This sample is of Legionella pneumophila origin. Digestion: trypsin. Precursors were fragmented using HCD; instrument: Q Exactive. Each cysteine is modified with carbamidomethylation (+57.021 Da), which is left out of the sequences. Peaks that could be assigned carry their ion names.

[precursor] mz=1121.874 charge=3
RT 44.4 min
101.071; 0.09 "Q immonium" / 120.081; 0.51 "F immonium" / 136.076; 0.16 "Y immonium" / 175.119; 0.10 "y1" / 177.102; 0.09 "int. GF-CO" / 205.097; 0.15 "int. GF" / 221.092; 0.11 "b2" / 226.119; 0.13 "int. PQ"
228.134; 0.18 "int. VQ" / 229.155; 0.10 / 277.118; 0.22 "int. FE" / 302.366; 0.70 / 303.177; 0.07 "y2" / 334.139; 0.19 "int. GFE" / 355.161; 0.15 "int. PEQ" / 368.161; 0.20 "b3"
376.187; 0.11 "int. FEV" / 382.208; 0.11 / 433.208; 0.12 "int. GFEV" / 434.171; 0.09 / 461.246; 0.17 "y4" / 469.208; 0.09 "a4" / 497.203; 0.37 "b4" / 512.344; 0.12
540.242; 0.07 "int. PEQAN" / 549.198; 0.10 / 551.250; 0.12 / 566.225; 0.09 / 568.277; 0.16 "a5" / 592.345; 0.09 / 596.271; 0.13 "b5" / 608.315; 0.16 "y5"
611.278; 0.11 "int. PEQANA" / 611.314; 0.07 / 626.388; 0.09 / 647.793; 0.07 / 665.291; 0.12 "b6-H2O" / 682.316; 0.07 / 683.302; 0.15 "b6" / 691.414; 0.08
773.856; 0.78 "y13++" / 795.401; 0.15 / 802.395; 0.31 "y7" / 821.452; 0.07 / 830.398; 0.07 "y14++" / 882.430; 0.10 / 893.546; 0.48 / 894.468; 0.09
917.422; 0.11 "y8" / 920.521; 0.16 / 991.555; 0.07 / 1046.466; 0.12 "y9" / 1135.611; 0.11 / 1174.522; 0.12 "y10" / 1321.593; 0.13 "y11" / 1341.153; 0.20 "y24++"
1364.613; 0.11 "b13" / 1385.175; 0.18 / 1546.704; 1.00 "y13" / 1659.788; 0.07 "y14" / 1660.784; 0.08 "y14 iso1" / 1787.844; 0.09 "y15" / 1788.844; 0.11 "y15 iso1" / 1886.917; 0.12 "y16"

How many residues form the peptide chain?
It contains 30 residues.

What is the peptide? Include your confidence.
#1 YGFEVSPEQANAAIVQIPQFQEDGHFSAQR (confidence 0.99)